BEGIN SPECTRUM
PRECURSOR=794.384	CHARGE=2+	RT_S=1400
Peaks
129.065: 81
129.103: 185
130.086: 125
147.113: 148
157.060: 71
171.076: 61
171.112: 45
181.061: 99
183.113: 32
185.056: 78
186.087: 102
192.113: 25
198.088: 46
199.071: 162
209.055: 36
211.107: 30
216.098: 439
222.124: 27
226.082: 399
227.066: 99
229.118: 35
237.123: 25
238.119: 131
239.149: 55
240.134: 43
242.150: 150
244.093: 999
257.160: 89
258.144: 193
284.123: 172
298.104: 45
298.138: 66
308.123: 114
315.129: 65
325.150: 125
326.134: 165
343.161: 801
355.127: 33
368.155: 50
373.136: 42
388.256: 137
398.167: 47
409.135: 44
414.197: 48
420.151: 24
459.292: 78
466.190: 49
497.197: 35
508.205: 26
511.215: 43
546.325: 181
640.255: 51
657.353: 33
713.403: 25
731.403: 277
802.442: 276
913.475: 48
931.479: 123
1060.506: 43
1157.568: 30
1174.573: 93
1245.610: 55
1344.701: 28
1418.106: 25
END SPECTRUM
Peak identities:
- 147.113: y1
- 388.256: y3
- 459.292: y4
- 546.325: y5
- 731.403: y7
- 802.442: y8
- 931.479: y9
- 1174.573: y11
- 1245.610: y12
- 244.093: b2
- 343.161: b3
- 414.197: b4
- 129.103: y1-H2O
- 130.086: y1-NH3
- 257.160: y2-H2O
- 258.144: y2-NH3
- 657.353: y6-NH3
- 913.475: y9-H2O
- 226.082: b2-H2O
- 227.066: b2-NH3
- 325.150: b3-H2O
- 326.134: b3-NH3
- 511.215: b5-NH3
- 640.255: b6-NH3
- 216.098: a2
- 129.065: internal AG
- 171.112: internal VA
- 186.087: internal AN
- 211.107: internal EV-H2O
- 229.118: internal EV
- 242.150: internal LQ
- 315.129: internal ANE
- 355.127: internal NEE-H2O
- 373.136: internal NEE
Leading candidate: NEVANEEAGQSALQK
Probability: 99%
Modifications: none; Chemical formula: C64H106N20O27; Calculated mass: 1586.7536 Da; Matched intensity: 77%; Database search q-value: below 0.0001; Order not fixed by the main ion series: N1-E2, N5-E6, G9-Q10, L13-Q14

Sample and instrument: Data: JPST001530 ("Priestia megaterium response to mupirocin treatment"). Taxonomy: Priestia megaterium NBRC 15308 = ATCC 14581. Conditions of this sample: strain: NBRC 15308 (ATCC 14581). Digest: trypsin. Measured on Q Exactive.